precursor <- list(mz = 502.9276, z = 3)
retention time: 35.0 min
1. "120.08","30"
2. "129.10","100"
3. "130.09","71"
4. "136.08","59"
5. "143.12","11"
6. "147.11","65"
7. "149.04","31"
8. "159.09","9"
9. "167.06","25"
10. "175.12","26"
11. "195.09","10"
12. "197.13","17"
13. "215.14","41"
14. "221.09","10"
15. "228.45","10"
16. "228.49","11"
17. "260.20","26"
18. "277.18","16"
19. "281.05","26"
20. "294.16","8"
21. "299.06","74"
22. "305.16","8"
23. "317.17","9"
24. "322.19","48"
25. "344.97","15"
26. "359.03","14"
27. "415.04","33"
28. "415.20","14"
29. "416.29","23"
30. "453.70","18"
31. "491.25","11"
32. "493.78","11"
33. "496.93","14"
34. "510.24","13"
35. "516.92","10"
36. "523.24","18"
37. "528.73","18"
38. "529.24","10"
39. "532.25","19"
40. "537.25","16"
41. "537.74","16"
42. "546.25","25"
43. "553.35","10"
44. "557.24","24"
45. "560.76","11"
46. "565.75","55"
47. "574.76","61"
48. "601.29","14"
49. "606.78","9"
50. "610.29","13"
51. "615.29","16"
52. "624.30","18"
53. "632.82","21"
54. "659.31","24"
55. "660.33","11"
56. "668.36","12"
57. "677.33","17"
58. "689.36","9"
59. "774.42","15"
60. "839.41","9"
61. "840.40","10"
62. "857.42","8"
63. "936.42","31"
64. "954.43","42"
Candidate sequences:
1) ELYRDYNHGVLK, 0.99
Modified residues: none
Molecular formula: C68H103N19O20
Mass error: -1.1 ppm
Intensity explained: 54%
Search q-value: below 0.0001
Protein: Protein ARV1 (ARV1, Q9H2C2)
Position in protein: 43-54
Protein's organism: Homo sapiens
Neutral mass: 1505.761 Da
Residues the ladder does not order: Y3-D5
Ions assigned:
1. "120.08","30" "?"
2. "129.10","100" "y1-H2O+"
3. "130.09","71" "y1-NH3+"
4. "136.08","59" "imm Y"
5. "143.12","11" "?"
6. "147.11","65" "y1+"
7. "149.04","31" "?"
8. "159.09","9" "?"
9. "167.06","25" "?"
10. "175.12","26" "?"
11. "195.09","10" "HG internal"
12. "197.13","17" "?"
13. "215.14","41" "a2+"
14. "221.09","10" "?"
15. "228.45","10" "?"
16. "228.49","11" "?"
17. "260.20","26" "y2+"
18. "277.18","16" "y5++"
19. "281.05","26" "?"
20. "294.16","8" "HGV internal"
21. "299.06","74" "?"
22. "305.16","8" "?"
23. "317.17","9" "?"
24. "322.19","48" "?"
25. "344.97","15" "?"
26. "359.03","14" "?"
27. "415.04","33" "?"
28. "415.20","14" "?"
29. "416.29","23" "y4+"
30. "453.70","18" "?"
31. "491.25","11" "?"
32. "493.78","11" "?"
33. "496.93","14" "precursor-H2O+++"
34. "510.24","13" "?"
35. "516.92","10" "?"
36. "523.24","18" "?"
37. "528.73","18" "?"
38. "529.24","10" "?"
39. "532.25","19" "?"
40. "537.25","16" "b8-H2O++"
41. "537.74","16" "b8-NH3++"
42. "546.25","25" "b8++"
43. "553.35","10" "y5+"
44. "557.24","24" "?"
45. "560.76","11" "?"
46. "565.75","55" "b9-H2O++"
47. "574.76","61" "b9++"
48. "601.29","14" "?"
49. "606.78","9" "?"
50. "610.29","13" "?"
51. "615.29","16" "b10-H2O++"
52. "624.30","18" "b10++"
53. "632.82","21" "y10++"
54. "659.31","24" "b5-H2O+"
55. "660.33","11" "?"
56. "668.36","12" "?"
57. "677.33","17" "b5+"
58. "689.36","9" "y11++"
59. "774.42","15" "?"
60. "839.41","9" "?"
61. "840.40","10" "b6+"
62. "857.42","8" "?"
63. "936.42","31" "b7-H2O+"
64. "954.43","42" "b7+"

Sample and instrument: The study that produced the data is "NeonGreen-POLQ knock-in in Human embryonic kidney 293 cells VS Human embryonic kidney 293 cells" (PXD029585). Sample species: Homo sapiens. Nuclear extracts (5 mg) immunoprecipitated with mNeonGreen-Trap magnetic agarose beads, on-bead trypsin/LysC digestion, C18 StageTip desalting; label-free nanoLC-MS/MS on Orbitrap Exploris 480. Recorded for this sample: strain: HEK-293T; material: nuclear extract; extract: mNeonGreen-Trap immunoprecipitation. Proteins were proteolysed with trypsin. Acquisition: HCD on Orbitrap Exploris 480.